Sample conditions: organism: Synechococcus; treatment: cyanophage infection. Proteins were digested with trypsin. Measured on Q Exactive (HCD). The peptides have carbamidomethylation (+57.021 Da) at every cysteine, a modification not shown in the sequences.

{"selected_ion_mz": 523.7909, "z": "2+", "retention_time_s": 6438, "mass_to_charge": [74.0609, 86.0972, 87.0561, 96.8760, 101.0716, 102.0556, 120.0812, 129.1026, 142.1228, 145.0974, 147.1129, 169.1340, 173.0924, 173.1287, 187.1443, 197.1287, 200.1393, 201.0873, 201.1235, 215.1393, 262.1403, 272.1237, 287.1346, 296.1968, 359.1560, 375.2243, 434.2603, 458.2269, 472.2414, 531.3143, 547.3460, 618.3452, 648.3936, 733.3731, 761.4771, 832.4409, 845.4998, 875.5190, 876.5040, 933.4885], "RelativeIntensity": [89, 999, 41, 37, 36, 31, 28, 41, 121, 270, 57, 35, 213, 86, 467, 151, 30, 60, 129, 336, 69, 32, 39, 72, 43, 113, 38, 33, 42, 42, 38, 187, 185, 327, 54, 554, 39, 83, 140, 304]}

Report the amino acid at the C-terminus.
Lysine, K.

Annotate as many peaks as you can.
147.1129 y1 +K; 262.1403 y2 +D; 375.2243 y3 +L; 531.3143 y5 +GV; 618.3452 y6 +S; 733.3731 y7 +D; 832.4409 y8 +V; 933.4885 y9 +T; 215.1393 b2 +IT; 129.1026 y1-H2O; 197.1287 b2-H2O; 296.1968 b3-H2O; 187.1443 a2; 173.1287 int. TV-CO; 201.1235 int. TV; 359.1560 int. VDSG; 74.0609 immonium T; 86.0972 immonium L/I

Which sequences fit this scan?
ITVDSGVLDK (confidence 99%)

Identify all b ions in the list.
b2.

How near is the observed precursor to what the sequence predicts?
Calculated m/z 523.7900 implies an error of +1.6 ppm.

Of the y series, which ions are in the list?
y1, y2, y3, y5, y6, y7, y8 and y9.

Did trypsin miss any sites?
Zero.